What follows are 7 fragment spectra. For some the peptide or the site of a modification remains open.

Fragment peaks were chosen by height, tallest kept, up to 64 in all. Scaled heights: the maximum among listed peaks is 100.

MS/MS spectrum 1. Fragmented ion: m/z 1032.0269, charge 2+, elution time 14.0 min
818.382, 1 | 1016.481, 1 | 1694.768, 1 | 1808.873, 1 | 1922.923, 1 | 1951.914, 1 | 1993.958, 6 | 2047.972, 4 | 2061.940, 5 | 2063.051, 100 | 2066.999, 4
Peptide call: unassigned
Neutral mass: 2062.039 Da

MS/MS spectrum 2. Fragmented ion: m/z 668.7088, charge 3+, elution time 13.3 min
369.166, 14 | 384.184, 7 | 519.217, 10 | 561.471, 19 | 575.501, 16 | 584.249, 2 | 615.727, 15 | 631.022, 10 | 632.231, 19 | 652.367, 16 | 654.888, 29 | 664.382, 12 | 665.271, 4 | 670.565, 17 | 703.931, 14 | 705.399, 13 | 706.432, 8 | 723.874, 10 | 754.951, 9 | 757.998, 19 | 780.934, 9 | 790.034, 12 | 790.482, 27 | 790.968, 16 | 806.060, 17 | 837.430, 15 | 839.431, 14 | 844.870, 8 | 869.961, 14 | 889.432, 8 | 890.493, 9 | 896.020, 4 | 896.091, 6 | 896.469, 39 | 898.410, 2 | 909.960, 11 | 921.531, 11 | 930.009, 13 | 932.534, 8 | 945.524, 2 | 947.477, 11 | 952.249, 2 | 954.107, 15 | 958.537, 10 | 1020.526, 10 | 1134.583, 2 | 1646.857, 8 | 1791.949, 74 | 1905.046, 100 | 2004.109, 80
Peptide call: VLDN(-17.03)AVTQIRPLQQQGIK (0.40)
Neutral mass: 2003.105 Da
Fragment annotation:
1905.046  y17
2004.109  precursor
1791.949  y16
654.888  y11^2+
790.482  y14^2+
652.367  b12^2+
754.951  y13^2+

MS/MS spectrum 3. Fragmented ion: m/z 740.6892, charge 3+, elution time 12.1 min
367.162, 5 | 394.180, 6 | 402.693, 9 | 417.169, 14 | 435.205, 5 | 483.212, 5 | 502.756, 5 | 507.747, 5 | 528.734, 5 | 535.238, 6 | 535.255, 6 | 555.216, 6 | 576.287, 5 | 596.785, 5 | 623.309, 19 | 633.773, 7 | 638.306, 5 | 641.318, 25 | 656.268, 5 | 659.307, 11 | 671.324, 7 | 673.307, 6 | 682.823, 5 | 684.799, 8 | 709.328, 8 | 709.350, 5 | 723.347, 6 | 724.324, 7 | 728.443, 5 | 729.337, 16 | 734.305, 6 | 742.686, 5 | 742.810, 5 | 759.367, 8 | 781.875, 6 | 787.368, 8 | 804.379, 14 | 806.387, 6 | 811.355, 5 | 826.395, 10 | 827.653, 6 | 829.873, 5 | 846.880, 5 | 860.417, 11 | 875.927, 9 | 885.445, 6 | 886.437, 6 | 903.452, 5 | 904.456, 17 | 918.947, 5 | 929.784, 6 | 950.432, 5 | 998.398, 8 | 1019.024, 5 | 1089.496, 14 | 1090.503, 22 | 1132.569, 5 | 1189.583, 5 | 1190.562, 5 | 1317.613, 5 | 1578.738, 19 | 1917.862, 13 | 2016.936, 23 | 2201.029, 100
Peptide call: QGPTSVAYVEVN(-17.03)NNSM(+15.99)LNVGK (0.30)
Neutral mass: 2219.046 Da
Fragment annotation:
641.318  b7
2016.936  b19
623.309  b7-18
1089.496  y10
804.379  b8
1917.862  b18
860.417  y8-18
659.307  y12^2+
787.368  b8-17
781.875  y14-17^2+
885.445  b9-18
886.437  b9-17
367.162  b4-17
903.452  b9
1317.613  y12
918.947  y17^2+

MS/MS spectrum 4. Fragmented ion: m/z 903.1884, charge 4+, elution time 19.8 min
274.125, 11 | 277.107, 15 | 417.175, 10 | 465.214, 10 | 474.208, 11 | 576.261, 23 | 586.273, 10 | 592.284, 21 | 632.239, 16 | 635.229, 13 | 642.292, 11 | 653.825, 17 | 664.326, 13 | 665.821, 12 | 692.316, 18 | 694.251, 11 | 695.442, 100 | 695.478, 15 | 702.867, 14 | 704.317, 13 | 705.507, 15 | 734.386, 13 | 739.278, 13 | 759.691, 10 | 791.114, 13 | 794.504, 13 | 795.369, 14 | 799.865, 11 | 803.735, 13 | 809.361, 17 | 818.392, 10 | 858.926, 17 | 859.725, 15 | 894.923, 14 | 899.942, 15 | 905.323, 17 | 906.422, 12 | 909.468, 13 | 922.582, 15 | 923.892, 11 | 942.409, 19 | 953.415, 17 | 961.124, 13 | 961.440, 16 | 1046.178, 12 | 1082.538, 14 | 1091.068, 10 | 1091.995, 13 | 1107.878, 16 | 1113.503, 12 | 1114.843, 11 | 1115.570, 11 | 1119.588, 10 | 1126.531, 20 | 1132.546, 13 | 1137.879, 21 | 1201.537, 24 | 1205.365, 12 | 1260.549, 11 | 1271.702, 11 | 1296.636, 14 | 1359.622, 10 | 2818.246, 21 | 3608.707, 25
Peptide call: LSYGGVDVSDKFDYAWN(+0.98)PYYGTWQVPGIALPK via the M+2 peak (0.35) / LSYGGVDVSDKFDYAWNPYYGTWQVPGIALPK via the M+3 peak (0.15) / LSYGGVDVSDKFDYAWNPYYGTWQ(+0.98)VPGIALPK via the M+2 peak (0.10)
Deamidation and a 13C precursor both add about 1 Da.
Neutral mass: 3608.724 Da (M+2 peak)
Fragment annotation under the best match:
695.442  y7
692.316  b7
809.361  b15^2+
922.582  y9
664.326  a7
794.504  y8

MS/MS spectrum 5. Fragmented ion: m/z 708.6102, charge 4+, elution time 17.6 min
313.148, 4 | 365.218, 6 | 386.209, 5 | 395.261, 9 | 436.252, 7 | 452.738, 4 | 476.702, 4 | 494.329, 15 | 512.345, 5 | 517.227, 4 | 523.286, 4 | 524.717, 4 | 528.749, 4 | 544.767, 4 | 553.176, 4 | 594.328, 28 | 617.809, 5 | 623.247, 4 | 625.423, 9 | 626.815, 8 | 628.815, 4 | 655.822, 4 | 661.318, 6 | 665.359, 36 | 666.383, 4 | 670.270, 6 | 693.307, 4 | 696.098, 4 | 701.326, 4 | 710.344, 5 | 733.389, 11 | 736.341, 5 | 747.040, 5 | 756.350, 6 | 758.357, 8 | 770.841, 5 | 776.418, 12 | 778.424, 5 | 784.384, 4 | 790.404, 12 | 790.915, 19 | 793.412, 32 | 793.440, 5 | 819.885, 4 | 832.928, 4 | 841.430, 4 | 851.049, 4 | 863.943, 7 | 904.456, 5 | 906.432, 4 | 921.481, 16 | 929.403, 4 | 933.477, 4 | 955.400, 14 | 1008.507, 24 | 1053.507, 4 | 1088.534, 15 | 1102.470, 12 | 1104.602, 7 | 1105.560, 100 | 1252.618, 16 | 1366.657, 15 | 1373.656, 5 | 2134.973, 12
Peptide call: VLLSVLGN(+0.98)HQGAGFANFPSQQAASAFAK (0.55) / VLLSVLGNHQ(+0.98)GAGFANFPSQQAASAFAK (0.25)
Positional isomers that this scan does not fully resolve.
Neutral mass: 2830.412 Da
Fragment annotation under the best match:
1105.560  y11
665.359  y7
793.412  y8
594.328  y6
1008.507  y10
921.481  y9
1252.618  y12
1366.657  y13
494.329  b5-18
1088.534  y11-17
790.404  b16^2+
733.389  b15^2+
625.423  b6
395.261  b4-18
626.815  y12^2+
863.943  b17^2+
436.252  y4
365.218  y3
904.456  y9-17
512.345  b5
617.809  y12-18^2+
736.341  y22^3+
710.344  y14-18^2+
313.148  PSQ internal
784.384  y15-17^2+
523.286  y5
544.767  y11-17^2+

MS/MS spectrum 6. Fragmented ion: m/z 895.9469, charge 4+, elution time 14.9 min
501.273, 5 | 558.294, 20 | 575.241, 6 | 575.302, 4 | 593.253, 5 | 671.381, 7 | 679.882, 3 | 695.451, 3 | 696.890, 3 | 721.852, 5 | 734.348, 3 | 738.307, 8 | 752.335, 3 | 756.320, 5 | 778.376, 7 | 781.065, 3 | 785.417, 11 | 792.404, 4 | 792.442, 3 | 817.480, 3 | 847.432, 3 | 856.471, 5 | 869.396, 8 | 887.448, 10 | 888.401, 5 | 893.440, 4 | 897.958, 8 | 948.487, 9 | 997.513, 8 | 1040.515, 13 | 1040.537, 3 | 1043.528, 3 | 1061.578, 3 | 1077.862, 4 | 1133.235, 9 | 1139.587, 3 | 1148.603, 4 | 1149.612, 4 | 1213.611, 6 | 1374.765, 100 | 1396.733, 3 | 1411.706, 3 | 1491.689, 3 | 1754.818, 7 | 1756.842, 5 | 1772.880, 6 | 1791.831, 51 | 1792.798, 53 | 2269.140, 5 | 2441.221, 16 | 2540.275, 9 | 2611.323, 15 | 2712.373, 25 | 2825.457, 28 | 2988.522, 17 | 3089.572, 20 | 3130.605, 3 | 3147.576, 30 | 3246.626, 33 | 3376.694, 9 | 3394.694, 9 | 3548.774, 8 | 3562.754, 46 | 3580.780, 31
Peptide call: GEFTGTYITAVTATSN(+0.98)EIKESPLHGTQN(+0.98)TINKR (0.25) / GEFTGTYITAVTATSN(+0.98)EIKESPLHGTQNTIN(+0.98)KR (0.20) / GEFTGTYITAVTATSN(+0.98)EIKESPLHGTQ(+0.98)NTINKR (0.15) / GEFTGTYITAVTATSNEIKESPLHGTQN(+0.98)TIN(+0.98)KR (0.05)
Positional isomers that this scan does not fully resolve.
Neutral mass: 3579.758 Da
Fragment annotation under the best match:
3580.780  precursor
2825.457  y26
2712.373  y25
3089.572  y28
2988.522  y27
2441.221  y22
2611.323  y24
3394.694  y31
3376.694  y31-18
2540.275  y23
738.307  b7-18
869.396  b8
575.241  b6-18
756.320  b7
856.471  y7-18
593.253  b6
2269.140  y20
575.302  y15^3+
847.432  y23^3+

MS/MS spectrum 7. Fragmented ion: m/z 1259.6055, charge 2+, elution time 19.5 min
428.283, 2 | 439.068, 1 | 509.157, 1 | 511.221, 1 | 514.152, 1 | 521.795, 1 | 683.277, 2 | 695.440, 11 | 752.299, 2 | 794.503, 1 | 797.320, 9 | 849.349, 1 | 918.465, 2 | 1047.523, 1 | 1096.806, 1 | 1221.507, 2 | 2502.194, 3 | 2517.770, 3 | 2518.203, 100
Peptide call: FDYAWNPYYGTW(+31.99)QVPGIALPK (0.35)
Neutral mass: 2517.196 Da
Fragment annotation:
2518.203  precursor
695.440  y7
797.320  b6
428.283  y4
683.277  b5
918.465  y16^2+
794.503  y8

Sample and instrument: The sample was digested using trypsin. Instrument used: timsTOF Pro. Fragmentation used: CID.